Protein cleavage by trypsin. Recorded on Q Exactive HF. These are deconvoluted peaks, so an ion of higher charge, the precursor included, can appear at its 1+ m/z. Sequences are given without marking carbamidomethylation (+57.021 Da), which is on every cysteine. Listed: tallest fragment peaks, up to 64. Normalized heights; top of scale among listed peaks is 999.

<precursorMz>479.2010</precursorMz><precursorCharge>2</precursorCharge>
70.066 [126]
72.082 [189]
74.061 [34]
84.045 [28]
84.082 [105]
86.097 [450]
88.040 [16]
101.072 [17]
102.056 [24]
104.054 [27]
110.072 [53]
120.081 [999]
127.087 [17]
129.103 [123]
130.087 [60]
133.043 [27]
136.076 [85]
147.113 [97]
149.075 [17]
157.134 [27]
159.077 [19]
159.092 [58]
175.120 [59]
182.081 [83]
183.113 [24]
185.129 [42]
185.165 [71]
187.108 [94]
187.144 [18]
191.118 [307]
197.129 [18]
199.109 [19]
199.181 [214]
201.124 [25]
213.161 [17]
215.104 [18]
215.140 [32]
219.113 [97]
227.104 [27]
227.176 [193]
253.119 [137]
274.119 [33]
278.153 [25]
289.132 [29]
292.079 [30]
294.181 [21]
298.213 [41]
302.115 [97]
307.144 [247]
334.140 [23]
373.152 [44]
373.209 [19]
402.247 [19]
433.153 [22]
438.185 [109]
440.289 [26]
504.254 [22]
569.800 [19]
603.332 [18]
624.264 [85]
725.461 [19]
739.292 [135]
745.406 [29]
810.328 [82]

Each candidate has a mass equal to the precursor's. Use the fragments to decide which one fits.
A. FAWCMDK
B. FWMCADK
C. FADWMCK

Answer: C (FADWMCK). The matched b and y ions number 4 for A, 2 for B and 8 for C.

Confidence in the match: near certain, 99%
Peak assignments:
147.11 y1
307.14 y2
438.19 y3
624.26 y4
739.29 y5
810.33 y6
219.11 b2
334.14 b3
129.10 y1-H2O
130.09 y1-NH3
289.13 y2-H2O
191.12 a2
274.12 int(DW-CO)
292.08 int(MC)
302.12 int(DW)
373.15 int(ADW)
433.15 int(DWM)
84.08 immonium K-NH3
88.04 immonium D
104.05 immonium M
120.08 immonium F
133.04 immonium C(cam)
159.09 immonium W